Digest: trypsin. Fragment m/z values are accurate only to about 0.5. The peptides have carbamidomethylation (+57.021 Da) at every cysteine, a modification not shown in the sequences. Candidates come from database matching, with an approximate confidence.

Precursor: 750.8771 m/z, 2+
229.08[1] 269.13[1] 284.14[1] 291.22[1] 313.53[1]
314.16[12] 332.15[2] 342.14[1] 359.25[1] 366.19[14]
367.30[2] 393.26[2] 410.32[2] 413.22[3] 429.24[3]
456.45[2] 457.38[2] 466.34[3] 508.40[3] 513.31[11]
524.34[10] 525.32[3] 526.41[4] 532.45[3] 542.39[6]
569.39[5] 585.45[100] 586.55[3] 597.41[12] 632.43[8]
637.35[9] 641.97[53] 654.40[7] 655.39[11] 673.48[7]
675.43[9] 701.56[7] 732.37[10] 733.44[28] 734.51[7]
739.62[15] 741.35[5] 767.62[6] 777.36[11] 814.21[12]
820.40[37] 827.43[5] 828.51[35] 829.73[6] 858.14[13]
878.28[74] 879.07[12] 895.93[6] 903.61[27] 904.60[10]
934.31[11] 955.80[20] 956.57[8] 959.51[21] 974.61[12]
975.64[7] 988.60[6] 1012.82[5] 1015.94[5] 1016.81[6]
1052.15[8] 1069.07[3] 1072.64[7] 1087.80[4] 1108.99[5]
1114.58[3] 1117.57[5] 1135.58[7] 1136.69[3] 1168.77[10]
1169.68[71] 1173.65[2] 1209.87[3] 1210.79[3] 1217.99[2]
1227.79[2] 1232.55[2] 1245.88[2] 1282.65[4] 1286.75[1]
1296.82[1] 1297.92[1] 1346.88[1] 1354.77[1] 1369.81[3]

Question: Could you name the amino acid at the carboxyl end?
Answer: K, that is, lysine.

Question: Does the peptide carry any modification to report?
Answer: Yes, the following: a heavy SILAC label on K13.

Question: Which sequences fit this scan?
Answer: MSLPLMWEFPGGK[Label:13C(6)15N(2)], confident

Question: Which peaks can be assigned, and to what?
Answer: y4 366.19 | y5 513.31 | y7 828.51 | y8 959.51 | y9 1072.64 | y10 1169.68 | y10^2 585.45 | y11 1282.65 | y11^2 641.97 | y12 1369.81 | b3 332.15 | b4 429.24 | b5 542.39 | b6 673.48 | b8 988.60 | b9 1135.58 | b3-H2O 314.16 | b5-H2O 524.34 | b6-H2O 655.39 | b9-H2O 1117.57 | y4+i 367.30 | b5-H2O+i 525.32 | b9+i 1136.69

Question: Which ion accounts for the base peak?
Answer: The identity of the m/z 585.45 peak is y10^2: the last 10 residues (PLMWEFPGGK), charge 2+.

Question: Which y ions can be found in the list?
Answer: y4, y5, y7, y8, y9, y10, y11 and y12.

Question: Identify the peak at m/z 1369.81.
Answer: The ion y12 accounts for m/z 1369.81: the last 12 residues (SLPLMWEFPGGK), charge 1+.